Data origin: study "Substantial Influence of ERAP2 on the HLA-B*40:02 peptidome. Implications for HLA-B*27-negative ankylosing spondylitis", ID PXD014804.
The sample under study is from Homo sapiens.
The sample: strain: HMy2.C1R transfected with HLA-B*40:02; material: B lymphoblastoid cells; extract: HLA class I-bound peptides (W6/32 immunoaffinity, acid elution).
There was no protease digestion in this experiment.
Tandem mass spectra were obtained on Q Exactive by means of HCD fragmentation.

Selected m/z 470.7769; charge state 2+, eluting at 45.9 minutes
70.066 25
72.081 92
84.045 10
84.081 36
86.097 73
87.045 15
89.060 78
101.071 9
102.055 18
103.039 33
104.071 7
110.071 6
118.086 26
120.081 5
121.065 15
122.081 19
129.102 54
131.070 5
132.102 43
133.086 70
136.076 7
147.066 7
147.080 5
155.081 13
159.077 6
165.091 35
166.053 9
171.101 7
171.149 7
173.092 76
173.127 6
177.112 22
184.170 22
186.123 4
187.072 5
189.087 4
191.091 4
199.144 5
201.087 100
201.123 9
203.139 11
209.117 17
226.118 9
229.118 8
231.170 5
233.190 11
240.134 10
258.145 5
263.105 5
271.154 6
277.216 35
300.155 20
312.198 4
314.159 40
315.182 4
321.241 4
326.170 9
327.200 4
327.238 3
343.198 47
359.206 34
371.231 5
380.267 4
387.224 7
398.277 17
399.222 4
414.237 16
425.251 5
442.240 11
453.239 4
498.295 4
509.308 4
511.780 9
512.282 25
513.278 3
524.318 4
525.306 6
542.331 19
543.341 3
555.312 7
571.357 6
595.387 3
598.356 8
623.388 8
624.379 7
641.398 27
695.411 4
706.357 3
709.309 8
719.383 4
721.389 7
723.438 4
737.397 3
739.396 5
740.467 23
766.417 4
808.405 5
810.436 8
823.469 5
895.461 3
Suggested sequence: AEVVKAPQV - 99%
Formula: C42H73N11O13; Theoretical neutral mass: 939.5389 Da; Precursor mass error: +0.3 ppm; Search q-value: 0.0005; Organism: Homo sapiens; Neutral mass: 939.539 Da; Stretches of unproven order: A1-E2
Annotated peaks: 201.087 b2, 72.081 imm V, 173.092 a2, 343.198 y3, 84.081 imm K-NH3, 641.398 y6, 118.086 y1, 70.066 imm P, 740.467 y7, 300.155 b3, 542.331 y5, 102.055 imm E, 398.277 internal VVKA, 414.237 y4, 84.045 imm E-H2O, 326.170 y3-NH3, 101.071 imm Q, 598.356 b6, 229.118 y2-NH3, 525.306 y5-NH3, 425.251 internal KAPQ, 823.469 b8, 371.231 a4, 509.308 b5-H2O, 399.222 b4, 723.438 y7-NH3, 695.411 b7, 327.238 internal VVK
Another precursor seems to contribute: KEPVTPSAL, charge 2, m/z 471.27; its peaks: 132.102 y1, 203.139 y2, 258.145 b2, 387.224 y4, 555.312 b5, 739.396 b7, 810.436 b8